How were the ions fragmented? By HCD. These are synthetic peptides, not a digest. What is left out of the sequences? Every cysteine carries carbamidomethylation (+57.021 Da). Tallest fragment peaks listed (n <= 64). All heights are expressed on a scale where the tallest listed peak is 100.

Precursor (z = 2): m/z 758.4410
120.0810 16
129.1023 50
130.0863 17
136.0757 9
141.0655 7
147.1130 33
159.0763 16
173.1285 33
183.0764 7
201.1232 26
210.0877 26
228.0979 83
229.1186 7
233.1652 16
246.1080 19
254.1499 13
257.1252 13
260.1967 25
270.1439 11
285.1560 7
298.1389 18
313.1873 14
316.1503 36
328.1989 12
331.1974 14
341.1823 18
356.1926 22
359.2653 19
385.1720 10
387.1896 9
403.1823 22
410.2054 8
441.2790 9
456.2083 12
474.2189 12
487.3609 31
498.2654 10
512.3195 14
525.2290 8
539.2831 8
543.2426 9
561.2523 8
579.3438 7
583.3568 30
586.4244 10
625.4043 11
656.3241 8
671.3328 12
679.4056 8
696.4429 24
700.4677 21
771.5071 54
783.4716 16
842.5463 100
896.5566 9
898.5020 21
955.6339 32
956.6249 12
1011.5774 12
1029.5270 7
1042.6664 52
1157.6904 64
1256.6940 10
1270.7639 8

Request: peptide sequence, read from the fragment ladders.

Precursor (2+) at m/z 758.4410: neutral mass 1514.867 Da.

The y-ion series, read from the C-terminus, with a start of 19.018 (water plus a proton):
y1 147.1130: +128.0952 = K
y2 260.1967: +113.0837 = L/I
y3 359.2653: +99.0686 = V
y4 487.3609: +128.0956 = K
y5 586.4244: +99.0635 = V
y6 700.4677: +114.0433 = N
y7 771.5071: +71.0394 = A
y8 842.5463: +71.0392 = A
y9 955.6339: +113.0876 = L/I
y10 1042.6664: +87.0325 = S
y11 1157.6904: +115.0240 = D
y12 1270.7639: +113.0735 = L/I
Intact peptide (MH+) less the final y ion: 245.11 = an unread stretch

b series from the N-terminal end, starting value H+ (1.007):
b2 159.0763: +158.0690 = a gap, perhaps A + S, or G + T
b3 246.1080: +87.0317 = S
b5 474.2189: +228.1109 = a gap, perhaps D + L/I, or E + V, or M + P
b6 561.2523: +87.0334 = S
b? 1029.5270: +468.2747 = an unread stretch
b? 1256.6940: +227.1670 = a gap, perhaps K + V
From the last b ion up to MH+ less water: 241.17 = a gap, perhaps K + L/I

So far the sequence reads <158.0690>SLDSLAANVKVLK, with masses in place of the unread parts. Leu and Ile weigh the same, so both are written L.

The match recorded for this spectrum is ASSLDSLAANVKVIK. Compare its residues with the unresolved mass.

AS accounts for the 158.0690 gap (calc. 158.069).
The whole peptide comes to 1514.867 Da, against 1514.867 measured.

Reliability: 0.99
Matched peaks:
- y1, 147.1130
- y2, 260.1967
- y3, 359.2653
- y4, 487.3609
- y5, 586.4244
- y6, 700.4677
- y7, 771.5071
- y8, 842.5463
- y9, 955.6339
- y10, 1042.6664
- y11, 1157.6904
- y11^2, 579.3438
- y12, 1270.7639
- y13^2, 679.4056
- b2, 159.0763
- b3, 246.1080
- b5, 474.2189
- b6, 561.2523
- b11, 1029.5270
- b13, 1256.6940
- y1-18, 129.1023
- y1-17, 130.0863
- b2-18, 141.0655
- b3-18, 228.0979
- b4-18, 341.1823
- b5-18, 456.2083
- b6-18, 543.2426
- b7-18, 656.3241
- internal SL-28, 173.1285
- internal SL, 201.1232
- internal LD, 229.1186
- internal AAN, 257.1252
- internal ANV, 285.1560
- internal SLD-18, 298.1389
- internal SLD, 316.1503
- internal AANV, 356.1926
- internal DSLA, 387.1896
- internal SSLD, 403.1823
- internal NVKV, 441.2790